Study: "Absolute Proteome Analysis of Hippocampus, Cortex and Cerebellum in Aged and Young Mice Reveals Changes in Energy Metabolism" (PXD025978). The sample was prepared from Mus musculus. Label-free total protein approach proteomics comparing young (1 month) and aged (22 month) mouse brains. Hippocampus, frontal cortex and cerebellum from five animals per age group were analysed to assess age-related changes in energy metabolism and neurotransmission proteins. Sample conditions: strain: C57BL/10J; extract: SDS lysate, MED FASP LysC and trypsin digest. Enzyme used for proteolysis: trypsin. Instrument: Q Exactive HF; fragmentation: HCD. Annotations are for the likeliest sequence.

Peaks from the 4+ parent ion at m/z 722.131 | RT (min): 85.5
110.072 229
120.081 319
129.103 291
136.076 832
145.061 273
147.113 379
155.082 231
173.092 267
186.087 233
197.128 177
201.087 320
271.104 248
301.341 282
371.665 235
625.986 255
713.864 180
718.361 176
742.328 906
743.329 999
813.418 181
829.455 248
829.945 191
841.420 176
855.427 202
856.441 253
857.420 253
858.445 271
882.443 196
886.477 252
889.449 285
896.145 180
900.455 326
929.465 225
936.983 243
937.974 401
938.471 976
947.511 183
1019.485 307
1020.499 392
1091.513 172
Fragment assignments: 147.113 -> y1 +K; 947.511 -> y8; 829.455 -> y14^2; 886.477 -> y15^2 +N; 936.983 -> y16^2 +T; 201.087 -> b2 +AE; 813.418 -> b8; 900.455 -> b9 +S; 129.103 -> y1-18; 882.443 -> b9-18; 173.092 -> a2
Rank 1: AEIARSNASLTNNQNLIQSLREDLSK, good, 90%
Modified residues: none
Chemical formula: C119H205N39O44
Explained intensity: 23%
Backbone bonds with an ion: 8 of 25
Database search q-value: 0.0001
Organism: Mus musculus
Order not fixed by the main ion series: A1-E2, I3-A8, N13-Q18, S19-S25